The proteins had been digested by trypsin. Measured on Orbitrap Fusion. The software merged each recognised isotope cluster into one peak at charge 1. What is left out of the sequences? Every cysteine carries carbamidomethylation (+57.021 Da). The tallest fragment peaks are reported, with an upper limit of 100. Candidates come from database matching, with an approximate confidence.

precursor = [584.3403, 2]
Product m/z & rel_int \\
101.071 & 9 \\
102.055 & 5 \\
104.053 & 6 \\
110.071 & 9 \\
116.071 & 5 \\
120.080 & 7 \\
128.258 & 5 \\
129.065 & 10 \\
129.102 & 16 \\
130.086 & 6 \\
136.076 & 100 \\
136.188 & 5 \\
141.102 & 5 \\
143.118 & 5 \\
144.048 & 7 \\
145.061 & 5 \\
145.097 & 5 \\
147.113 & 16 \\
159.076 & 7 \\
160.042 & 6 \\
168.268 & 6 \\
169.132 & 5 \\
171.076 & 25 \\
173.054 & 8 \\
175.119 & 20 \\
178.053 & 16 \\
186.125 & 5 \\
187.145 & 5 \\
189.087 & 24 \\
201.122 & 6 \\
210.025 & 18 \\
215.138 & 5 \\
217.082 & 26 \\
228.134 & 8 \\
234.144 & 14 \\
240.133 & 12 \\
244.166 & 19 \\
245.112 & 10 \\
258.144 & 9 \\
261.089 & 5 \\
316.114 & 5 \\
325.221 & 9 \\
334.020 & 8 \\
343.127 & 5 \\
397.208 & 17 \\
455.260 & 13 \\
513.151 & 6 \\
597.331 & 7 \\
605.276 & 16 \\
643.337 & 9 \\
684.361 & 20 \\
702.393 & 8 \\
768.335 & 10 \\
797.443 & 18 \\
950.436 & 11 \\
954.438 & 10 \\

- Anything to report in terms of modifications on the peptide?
  No modifications to list.

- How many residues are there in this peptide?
  It has 12 residues.

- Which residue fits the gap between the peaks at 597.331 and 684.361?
  The gap equals 87.030 and corresponds to serine (S), which has a residue mass of 87.032.

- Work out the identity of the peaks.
  147.113 [y1+ +K], 244.166 [y2+ +P], 455.260 [y4+ +PN], 597.331 [y6+ +AA], 684.361 [y7+ +S], 797.443 [y8+ +L], 258.144 [b3+ +VGT], 130.086 [y1-NH3+], 240.133 [b3-H2O+], 129.102 [a2+]

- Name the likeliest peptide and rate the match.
  VGTILSAAPNPK (very strong)